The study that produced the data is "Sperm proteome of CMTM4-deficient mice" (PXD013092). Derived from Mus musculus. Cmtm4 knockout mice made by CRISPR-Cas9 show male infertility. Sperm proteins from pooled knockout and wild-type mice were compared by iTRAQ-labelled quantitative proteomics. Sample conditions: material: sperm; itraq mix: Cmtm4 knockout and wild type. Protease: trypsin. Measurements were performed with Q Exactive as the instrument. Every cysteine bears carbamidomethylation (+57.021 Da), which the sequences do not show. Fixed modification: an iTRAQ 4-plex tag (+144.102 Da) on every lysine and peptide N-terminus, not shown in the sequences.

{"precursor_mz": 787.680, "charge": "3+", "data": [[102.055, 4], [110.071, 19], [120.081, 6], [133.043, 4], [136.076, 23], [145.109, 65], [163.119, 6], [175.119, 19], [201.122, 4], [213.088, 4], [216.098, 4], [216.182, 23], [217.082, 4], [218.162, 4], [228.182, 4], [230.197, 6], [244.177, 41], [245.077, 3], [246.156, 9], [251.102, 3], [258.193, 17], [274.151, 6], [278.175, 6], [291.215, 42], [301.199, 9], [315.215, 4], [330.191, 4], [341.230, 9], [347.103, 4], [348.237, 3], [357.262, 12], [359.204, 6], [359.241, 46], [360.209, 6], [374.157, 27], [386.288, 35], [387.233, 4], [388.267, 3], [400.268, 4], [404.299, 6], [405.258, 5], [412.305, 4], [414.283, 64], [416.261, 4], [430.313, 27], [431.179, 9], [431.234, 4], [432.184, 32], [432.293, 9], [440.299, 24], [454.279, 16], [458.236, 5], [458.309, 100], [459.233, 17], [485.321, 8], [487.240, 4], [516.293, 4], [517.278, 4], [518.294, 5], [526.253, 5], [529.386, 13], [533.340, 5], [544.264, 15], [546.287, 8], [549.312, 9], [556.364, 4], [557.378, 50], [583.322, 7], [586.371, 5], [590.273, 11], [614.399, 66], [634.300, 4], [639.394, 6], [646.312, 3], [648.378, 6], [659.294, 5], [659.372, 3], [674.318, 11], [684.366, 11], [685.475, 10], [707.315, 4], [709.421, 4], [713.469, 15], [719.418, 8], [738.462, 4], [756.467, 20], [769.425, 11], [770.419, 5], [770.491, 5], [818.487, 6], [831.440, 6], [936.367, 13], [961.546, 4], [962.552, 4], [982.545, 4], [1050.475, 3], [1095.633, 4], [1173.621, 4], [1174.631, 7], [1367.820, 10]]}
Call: GQEMCADYSENTFTEYK
ID confidence: 90%
Theoretical neutral mass: 2360.0180 Da
Bond coverage: 9 of 16
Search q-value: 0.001
From protein: Vitamin D-binding protein (Gc, P21614)
Location: 403-419
Taxon: Mus musculus
Observed mass: 2360.018 Da
Stretches of unproven order: G1-Q2, C5-D7, Y8-T12
Matched peaks:
102.055  immonium E
120.081  immonium F
133.043  immonium C(cam)
136.076  immonium Y
145.109  tag ion
291.215  y1
330.191  b2
431.234  a3
454.279  y2
458.236  y6-NH3 2+
459.233  b3
583.322  y3
590.273  b4
684.366  y4
831.440  y5
936.367  b7